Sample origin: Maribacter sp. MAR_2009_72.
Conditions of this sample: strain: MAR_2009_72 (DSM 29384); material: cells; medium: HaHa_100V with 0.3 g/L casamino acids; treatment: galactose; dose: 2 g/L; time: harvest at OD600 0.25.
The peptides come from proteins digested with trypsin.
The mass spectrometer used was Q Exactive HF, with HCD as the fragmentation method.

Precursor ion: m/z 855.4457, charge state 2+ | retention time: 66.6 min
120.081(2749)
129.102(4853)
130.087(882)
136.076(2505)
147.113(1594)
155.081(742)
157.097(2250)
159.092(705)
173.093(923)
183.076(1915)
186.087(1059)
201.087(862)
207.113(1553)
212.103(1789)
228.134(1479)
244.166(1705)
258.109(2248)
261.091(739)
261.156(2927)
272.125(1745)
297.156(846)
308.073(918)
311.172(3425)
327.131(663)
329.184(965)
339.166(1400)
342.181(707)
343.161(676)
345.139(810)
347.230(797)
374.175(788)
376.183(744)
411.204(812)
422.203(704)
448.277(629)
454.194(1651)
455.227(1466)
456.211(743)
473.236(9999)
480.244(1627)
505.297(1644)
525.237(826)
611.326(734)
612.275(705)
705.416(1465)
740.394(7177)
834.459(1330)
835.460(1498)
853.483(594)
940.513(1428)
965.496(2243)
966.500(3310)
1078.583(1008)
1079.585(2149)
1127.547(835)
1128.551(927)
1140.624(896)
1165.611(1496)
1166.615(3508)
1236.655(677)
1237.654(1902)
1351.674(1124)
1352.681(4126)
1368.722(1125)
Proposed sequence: GVANPMSISIPGIPDNK - confident, 99%
Modifications: none | Chemical formula: C74H124N20O24S | Monoisotopic mass: 1708.8818 Da | Bonds covered: 11 of 16 | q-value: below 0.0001 | From protein: Gliding motility protein GldM (CJ263_10915, A0A223V5I6) | Protein positions: 344-360 | Neutral mass: 1708.877 Da
Ion assignments:
* 129.102 = a2
* 130.087 = y1-NH3
* 147.113 = y1
* 155.081 = internal PG
* 157.097 = b2
* 186.087 = internal AN
* 212.103 = internal NP
* 228.134 = b3
* 261.156 = y2
* 327.131 = internal PDN
* 342.181 = b4
* 376.183 = y3
* 422.203 = b5-NH3
* 455.227 = y4-H2O
* 456.211 = y4-NH3
* 473.236 = y4
* 480.244 = internal PGIPD
* 740.394 = y7
* 835.460 = y8-H2O
* 853.483 = y8
* 940.513 = y9
* 1140.624 = y11
* 1237.654 = b13
* 1368.722 = y13
Probable co-eluting peptide: EAGVDASLMESLGTSIK [z=2] - b2 201.087, b3 258.109, y3 347.230, y4 448.277, y5 505.297, y7 705.416, y8 834.459, y9 965.496, y10 1078.583, y11 1165.611, y12 1236.655, y13 1351.674